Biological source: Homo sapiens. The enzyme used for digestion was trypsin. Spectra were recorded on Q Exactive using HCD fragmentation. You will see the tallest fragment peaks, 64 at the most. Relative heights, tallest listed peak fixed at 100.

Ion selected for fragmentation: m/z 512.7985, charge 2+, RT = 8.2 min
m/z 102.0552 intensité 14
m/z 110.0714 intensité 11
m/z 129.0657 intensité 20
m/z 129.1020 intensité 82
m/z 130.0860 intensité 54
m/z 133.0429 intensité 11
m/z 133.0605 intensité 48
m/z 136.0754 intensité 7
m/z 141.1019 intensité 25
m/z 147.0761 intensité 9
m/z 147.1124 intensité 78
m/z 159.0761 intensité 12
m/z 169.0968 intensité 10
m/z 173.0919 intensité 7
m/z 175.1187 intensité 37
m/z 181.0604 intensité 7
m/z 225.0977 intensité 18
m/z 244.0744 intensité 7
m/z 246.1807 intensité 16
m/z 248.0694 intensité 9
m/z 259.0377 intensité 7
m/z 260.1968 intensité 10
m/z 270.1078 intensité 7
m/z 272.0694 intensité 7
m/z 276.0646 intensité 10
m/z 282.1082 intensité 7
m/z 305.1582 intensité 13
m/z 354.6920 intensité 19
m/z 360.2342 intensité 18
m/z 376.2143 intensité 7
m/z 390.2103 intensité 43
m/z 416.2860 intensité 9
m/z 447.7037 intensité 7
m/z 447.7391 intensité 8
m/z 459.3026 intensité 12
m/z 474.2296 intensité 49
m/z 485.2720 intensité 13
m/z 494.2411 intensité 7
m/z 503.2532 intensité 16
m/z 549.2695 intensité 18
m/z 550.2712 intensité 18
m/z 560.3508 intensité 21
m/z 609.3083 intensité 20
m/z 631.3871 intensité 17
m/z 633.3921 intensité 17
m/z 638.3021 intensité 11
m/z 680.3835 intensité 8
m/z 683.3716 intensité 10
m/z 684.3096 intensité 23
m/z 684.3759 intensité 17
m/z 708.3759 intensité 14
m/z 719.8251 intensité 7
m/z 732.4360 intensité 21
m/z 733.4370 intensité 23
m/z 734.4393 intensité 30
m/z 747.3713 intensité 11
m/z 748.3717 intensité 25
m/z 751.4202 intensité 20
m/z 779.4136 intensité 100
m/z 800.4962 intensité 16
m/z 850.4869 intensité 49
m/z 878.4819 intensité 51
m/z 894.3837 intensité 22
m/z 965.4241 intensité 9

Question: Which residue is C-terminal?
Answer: K (lysine).

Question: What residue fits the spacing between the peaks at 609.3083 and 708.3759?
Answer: gap=99.0676; residue=valine (V); residue mass=99.0684

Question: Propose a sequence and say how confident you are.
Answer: SHIRDVAVK - confident, 98%

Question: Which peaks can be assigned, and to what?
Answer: 779.4136 [b7] | 129.1020 [y1-H2O] | 147.1124 [y1] | 130.0860 [y1-NH3] | 878.4819 [b8] | 850.4869 [a8] | 390.2103 [b7 2+] | 609.3083 [b5] | 751.4202 [a7] | 354.6920 [b6 2+] | 225.0977 [b2] | 800.4962 [y7] | 246.1807 [y2] | 708.3759 [b6] | 305.1582 [b5 2+] | 110.0714 [H immonium] | 416.2860 [y4] | 680.3835 [a6]

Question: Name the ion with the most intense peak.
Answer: You are looking at b7 at m/z 779.4136, which corresponds to the first 7 residues (SHIRDVA), charge 1+.